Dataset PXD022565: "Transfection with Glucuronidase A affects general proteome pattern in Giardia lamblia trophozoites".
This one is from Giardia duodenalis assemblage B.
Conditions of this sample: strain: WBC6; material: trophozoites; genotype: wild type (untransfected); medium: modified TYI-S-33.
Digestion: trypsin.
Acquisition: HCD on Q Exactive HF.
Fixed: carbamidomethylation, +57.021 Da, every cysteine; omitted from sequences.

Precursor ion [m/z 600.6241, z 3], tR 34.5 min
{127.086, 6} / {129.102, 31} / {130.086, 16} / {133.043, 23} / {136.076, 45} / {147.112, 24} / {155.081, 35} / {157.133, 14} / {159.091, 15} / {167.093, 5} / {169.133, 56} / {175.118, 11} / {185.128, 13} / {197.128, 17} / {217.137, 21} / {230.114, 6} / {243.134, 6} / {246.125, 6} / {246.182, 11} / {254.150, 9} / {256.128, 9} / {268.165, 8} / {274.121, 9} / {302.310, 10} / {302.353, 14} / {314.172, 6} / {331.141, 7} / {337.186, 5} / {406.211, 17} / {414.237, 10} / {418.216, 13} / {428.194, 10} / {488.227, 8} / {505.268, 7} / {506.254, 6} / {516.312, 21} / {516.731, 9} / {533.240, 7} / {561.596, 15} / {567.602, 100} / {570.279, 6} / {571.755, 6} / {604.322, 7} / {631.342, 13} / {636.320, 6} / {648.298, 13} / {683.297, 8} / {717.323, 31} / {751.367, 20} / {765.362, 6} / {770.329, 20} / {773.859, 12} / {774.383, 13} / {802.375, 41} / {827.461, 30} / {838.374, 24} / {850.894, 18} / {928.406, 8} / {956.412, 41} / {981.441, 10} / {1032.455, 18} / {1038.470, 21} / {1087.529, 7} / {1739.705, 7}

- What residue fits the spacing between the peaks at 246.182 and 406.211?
  The distance between the peaks is 160.029, which fits the residue mass of cysteine (C) with carbamidomethylation, 160.031.

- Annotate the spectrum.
  y1 +K: 147.112
y2 +V: 246.182
y3 +C: 406.211
y5 +MV: 636.320
y7 +SD: 838.374
y8^2 +H: 488.227
y9 +G: 1032.455
y9^2: 516.731
y12^2 +CLQ: 717.323
y13^2 +I: 773.859
y14^2 +G: 802.375
y15^2 +P: 850.894
y15^3: 567.602
b2 +VP: 197.128
b3 +G: 254.150
b12^2: 648.298
y1-H2O: 129.102
y1-NH3: 130.086
y10-H2O^2: 571.755
y13-NH3^2: 765.362
b7-NH3: 751.367
a2: 169.133
internal-PGI: 268.165
internal-GIC: 331.141
internal-PGIC: 428.194
imm C(cam): 133.043

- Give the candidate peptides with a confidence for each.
  * VPGICLQGHSDMVCVK, firm, 99%